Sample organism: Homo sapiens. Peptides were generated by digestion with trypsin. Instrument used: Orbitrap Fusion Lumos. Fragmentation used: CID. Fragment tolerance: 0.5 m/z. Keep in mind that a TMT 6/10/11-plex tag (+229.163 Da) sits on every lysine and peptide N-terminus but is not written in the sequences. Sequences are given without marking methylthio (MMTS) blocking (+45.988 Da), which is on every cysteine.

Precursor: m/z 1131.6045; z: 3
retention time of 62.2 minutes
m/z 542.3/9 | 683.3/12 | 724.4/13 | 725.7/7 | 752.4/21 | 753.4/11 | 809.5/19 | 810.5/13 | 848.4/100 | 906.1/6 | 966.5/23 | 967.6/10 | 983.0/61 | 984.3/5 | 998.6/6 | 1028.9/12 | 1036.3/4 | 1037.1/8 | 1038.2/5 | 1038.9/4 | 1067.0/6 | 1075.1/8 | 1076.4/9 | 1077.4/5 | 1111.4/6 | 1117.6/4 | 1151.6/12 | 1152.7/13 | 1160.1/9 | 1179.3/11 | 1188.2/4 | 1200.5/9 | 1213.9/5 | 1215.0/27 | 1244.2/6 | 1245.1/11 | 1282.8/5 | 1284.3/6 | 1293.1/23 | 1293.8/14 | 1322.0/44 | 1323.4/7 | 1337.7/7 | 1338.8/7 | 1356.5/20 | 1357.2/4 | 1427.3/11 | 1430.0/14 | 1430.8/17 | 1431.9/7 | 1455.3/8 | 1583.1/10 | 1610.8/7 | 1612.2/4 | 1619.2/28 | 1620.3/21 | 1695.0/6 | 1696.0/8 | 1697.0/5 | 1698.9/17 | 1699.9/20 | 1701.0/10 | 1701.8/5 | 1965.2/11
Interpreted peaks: y7+ at 683.3, y10+ +P(ox)GL at 966.5, y13+ +GGA at 1151.6, y15+ +GE at 1337.7, y16+ +K at 1695.0, y16++ at 848.4, y21++ at 1075.1, y25++ at 1244.2, y26++ +P at 1293.1, y32+++ at 1036.3, b4+ at 542.3, b6+ +PI at 752.4, b7+ +G at 809.5, b17+ at 1698.9, b18++ +K at 1028.9, a6+ at 724.4, b6+ 13C at 753.4, y10+ 13C at 967.6, b17+ 13C at 1699.9
Proposed sequence: GPTGPIGPP(ox)GPAGQPGDKGEGGAP(ox)GLP(ox)GIAGPR, 35% or other, 65%